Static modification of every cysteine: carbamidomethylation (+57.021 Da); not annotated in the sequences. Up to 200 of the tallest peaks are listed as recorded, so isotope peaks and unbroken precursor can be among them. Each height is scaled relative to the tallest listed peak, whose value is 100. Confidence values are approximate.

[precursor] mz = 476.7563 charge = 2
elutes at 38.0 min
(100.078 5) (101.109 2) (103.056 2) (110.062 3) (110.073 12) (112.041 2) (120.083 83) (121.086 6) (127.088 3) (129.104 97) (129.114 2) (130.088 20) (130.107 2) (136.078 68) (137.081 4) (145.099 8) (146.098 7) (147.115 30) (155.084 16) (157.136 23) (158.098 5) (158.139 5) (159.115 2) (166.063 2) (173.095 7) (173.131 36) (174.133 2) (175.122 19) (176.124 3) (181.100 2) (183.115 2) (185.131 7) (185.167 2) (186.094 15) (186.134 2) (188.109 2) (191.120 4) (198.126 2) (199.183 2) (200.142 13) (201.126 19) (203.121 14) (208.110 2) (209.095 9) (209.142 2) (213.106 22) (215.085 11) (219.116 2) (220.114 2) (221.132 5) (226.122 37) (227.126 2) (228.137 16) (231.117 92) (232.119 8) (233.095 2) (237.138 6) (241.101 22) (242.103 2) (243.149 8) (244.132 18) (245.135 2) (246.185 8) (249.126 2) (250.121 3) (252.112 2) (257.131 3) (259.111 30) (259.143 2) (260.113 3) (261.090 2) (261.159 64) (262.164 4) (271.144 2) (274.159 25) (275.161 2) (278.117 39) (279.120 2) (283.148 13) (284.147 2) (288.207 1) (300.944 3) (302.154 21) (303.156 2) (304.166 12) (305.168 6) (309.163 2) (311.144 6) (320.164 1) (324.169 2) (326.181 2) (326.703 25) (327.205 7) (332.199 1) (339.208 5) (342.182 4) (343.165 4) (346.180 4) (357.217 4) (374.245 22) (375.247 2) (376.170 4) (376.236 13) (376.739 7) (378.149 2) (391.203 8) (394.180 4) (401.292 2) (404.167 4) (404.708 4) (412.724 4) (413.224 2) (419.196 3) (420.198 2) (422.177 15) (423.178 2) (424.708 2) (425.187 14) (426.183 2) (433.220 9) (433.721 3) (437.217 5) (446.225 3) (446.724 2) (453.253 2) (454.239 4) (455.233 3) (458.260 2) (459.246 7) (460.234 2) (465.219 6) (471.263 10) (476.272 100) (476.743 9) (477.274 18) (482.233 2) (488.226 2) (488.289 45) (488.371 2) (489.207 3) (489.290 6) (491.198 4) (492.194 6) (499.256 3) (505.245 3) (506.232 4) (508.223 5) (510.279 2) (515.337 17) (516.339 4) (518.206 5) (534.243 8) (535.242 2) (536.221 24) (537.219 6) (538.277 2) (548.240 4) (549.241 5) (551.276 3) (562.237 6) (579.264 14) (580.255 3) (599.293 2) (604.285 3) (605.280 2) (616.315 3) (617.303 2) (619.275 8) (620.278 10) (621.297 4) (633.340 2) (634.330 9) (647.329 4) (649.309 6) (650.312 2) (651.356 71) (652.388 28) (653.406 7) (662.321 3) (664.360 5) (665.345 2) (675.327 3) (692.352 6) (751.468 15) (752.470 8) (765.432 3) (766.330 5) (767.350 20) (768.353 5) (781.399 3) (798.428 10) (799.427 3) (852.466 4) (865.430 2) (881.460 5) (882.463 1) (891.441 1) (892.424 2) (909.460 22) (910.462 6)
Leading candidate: AT[-18.0106]FYNINK (90%)
PTMs: dehydration on T2
Precursor error: +17.4 ppm
Matched intensity: 39%
Measured neutral mass: 951.498 Da
Interpreted peaks:
mz,ion
101.109,imm(K)
120.083,imm(F)
121.086,imm(F) iso1
127.088,a2
129.104,y1-H2O
130.088,y1-NH3
130.107,y1-H2O iso1
136.078,imm(Y)
137.081,imm(Y) iso1
147.115,y1
155.084,b2
243.149,y2-H2O
244.132,y2-NH3
245.135,y2-NH3 iso1
261.159,y2
262.164,y2 iso1
274.159,a3
275.161,a3 iso1
284.147,b3-H2O
302.154,b3
303.156,b3 iso1
326.181,y5²⁺
342.182,internal NIN
357.217,y3-NH3
374.245,y3
375.247,y3 iso1
376.170,internal T[-18.0106]FY-H2O
391.203,y6-NH3²⁺
394.180,internal T[-18.0106]FY
425.187,internal FYN
465.219,b4
471.263,y4-NH3
488.289,y4
489.290,y4 iso1
505.245,internal YNIN
508.223,internal T[-18.0106]FYN
538.277,internal FYNI
562.237,b5-NH3
579.264,b5
634.330,y5-NH3
651.356,y5
675.327,b6-NH3
692.352,b6
781.399,y6-NH3
798.428,y6
799.427,y6 iso1
881.460,y7
882.463,y7 iso1

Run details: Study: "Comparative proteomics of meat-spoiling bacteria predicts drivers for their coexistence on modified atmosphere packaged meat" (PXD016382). Recorded for this sample: material: bacterial cells; medium: meat simulation medium; time: exponential growth phase. Digested with trypsin. The mass spectrometer used was Q Exactive HF-X, with HCD as the fragmentation method.